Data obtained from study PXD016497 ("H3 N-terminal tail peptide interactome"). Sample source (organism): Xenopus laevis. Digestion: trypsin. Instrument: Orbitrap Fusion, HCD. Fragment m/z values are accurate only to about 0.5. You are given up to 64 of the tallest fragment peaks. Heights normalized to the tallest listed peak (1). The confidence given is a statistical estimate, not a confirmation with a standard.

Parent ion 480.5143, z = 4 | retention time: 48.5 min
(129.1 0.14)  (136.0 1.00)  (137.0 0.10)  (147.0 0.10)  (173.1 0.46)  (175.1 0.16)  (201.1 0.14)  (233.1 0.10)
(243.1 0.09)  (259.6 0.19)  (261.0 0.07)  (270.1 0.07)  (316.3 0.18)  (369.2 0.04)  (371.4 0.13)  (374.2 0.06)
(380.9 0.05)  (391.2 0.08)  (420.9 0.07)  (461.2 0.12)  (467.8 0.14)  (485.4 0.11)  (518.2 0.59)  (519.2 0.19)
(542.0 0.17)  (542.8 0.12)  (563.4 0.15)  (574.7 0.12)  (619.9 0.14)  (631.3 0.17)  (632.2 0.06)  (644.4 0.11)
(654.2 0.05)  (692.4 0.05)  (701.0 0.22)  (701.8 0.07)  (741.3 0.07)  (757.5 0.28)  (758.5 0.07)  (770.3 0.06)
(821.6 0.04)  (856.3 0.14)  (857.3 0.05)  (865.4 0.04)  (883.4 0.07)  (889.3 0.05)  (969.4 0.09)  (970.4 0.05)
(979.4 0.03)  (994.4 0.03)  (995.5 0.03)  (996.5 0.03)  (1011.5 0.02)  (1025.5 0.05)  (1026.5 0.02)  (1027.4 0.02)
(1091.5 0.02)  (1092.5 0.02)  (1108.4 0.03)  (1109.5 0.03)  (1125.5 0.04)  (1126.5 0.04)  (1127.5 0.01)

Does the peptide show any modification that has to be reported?
No, there is none to report.

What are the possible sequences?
{"YNQLLRIEEELGSKAR": "confident, 99%"}

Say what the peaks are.
imm Y: 136.0
y1: 175.1
y5^2+: 259.6
b2-NH3: 261.0
y6^2+: 316.3
y3: 374.2
y7^2+: 380.9
y4: 461.2
y12^3+: 467.8
y5: 518.2
y6: 631.3
y11^2+: 644.4
y12^2+: 701.0
y13^2+: 757.5
b6-H2O: 770.3
y14^2+: 821.6
b7-H2O: 883.4
y8: 889.3

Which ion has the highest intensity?
The m/z 136.0 peak is imm Y, meaning the immonium ion of tyrosine.

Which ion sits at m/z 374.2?
Peak at m/z 374.2, assigned y3: the last 3 residues (KAR), charge 1+.

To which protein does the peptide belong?
Alpha-enolase (eno1, P08734), residues 407 to 422; the same sequence is also encoded elsewhere (other genes: 3).

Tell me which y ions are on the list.
y1, y3, y4, y5, y6, y7, y8, y11, y12, y13 and y14.